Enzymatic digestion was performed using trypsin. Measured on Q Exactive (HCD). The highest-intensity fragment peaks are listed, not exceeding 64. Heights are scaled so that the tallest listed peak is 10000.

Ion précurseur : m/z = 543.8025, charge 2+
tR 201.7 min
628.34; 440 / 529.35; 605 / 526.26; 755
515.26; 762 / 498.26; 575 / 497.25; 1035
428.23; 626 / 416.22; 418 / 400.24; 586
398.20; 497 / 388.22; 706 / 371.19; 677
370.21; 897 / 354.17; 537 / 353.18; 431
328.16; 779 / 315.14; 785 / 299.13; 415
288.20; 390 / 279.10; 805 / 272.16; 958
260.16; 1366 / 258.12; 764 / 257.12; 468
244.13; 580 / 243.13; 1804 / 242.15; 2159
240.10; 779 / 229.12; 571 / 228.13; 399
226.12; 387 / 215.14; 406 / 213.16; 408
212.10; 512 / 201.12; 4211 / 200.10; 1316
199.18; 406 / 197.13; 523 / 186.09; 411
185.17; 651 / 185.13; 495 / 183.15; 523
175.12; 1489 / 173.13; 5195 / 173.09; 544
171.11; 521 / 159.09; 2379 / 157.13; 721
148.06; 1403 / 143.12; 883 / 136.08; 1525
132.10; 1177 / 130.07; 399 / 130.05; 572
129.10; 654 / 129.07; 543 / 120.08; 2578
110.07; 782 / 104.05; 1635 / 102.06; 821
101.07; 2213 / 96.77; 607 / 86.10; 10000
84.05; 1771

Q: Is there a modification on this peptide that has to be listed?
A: No modification to report.

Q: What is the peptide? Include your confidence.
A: SIAWGIAQQL
Match probability: 99%

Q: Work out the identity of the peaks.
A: y1 at 132.10; y2 at 260.16; y3 at 388.22; b2 at 201.12; b3 at 272.16; b5 at 515.26; b6 at 628.34; y2-H2O at 242.15; y2-NH3 at 243.13; y3-H2O at 370.21; y3-NH3 at 371.19; b5-H2O at 497.25; a2 at 173.13; internal GI-CO at 143.12; internal IA-CO at 157.13; internal GI at 171.11; internal IA at 185.13; internal AQ at 200.10; internal QQ at 257.12; internal AW at 258.12; internal AQQ at 328.16; internal IAWG at 428.23; imm. Q-NH3 at 84.05; imm. L/I at 86.10; imm. Q at 101.07; imm. W at 159.09